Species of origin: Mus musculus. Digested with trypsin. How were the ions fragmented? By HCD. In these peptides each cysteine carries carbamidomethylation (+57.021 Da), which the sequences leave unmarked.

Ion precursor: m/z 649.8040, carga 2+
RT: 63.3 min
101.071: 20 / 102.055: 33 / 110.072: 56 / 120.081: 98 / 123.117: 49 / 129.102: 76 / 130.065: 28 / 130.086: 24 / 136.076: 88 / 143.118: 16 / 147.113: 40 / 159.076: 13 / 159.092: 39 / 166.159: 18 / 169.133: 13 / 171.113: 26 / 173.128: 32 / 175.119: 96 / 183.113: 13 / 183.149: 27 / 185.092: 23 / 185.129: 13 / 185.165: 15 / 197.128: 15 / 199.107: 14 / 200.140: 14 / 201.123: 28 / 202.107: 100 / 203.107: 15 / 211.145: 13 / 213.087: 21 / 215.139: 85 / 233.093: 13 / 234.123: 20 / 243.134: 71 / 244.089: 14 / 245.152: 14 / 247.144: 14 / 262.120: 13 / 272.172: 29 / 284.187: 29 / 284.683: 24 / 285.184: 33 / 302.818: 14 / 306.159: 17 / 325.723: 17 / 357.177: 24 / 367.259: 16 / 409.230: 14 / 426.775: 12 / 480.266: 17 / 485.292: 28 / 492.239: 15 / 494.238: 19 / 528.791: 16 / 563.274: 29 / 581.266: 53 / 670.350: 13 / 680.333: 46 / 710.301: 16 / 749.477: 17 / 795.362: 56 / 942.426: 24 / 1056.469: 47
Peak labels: y1 +R = 175.119 | y4 +FGD = 494.238 | y5 +S = 581.266 | y6 +V = 680.333 | y7 +D = 795.362 | y8 +F = 942.426 | y9 +N = 1056.469 | b2 +IE = 243.134 | b3 +N = 357.177 | a2 = 215.139 | imm E = 102.055 | imm F = 120.081
Best candidate: IENFDVSFGDR - 0.99
Mods: none | Calculated monoisotopic mass: 1297.5939 Da | Matched intensity: 34% | Backbone bonds with an ion: 7 of 10 | Observed mass: 1297.593 Da | Residues whose order the peaks leave open: I1-E2, F8-D10